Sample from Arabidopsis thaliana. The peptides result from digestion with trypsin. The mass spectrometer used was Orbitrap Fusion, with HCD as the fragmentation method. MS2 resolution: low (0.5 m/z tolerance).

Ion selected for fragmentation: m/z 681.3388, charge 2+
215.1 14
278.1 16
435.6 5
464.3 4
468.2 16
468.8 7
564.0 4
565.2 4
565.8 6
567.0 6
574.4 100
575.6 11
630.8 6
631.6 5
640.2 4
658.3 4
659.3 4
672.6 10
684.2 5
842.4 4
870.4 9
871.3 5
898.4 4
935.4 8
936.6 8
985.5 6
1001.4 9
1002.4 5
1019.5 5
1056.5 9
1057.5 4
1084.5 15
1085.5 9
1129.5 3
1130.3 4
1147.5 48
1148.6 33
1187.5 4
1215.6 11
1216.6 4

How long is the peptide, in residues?
It contains 12 residues.

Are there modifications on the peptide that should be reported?
No, there is none to report.

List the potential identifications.
1) TLPDGREESVMK	0.99

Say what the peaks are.
215.1 -> b2+ | 278.1 -> y2+ | 464.3 -> y4+ | 468.2 -> y8++ | 565.2 -> y10-H2O++ | 574.4 -> y10++ | 630.8 -> y11++ | 672.6 -> prec-H2O++ | 870.4 -> a8+ | 898.4 -> b8+ | 935.4 -> y8+ | 985.5 -> b9+ | 1056.5 -> a10+ | 1084.5 -> b10+ | 1085.5 -> b10+ isotope | 1129.5 -> y10-H2O+ | 1147.5 -> y10+ | 1148.6 -> y10+ isotope | 1187.5 -> a11+ | 1215.6 -> b11+ | 1216.6 -> b11+ isotope

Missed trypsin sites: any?
1 in total, after R6.

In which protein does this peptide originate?
V-type proton ATPase catalytic subunit A (VHA-A, O23654), residues 299 to 310 (shared; other genes: 1).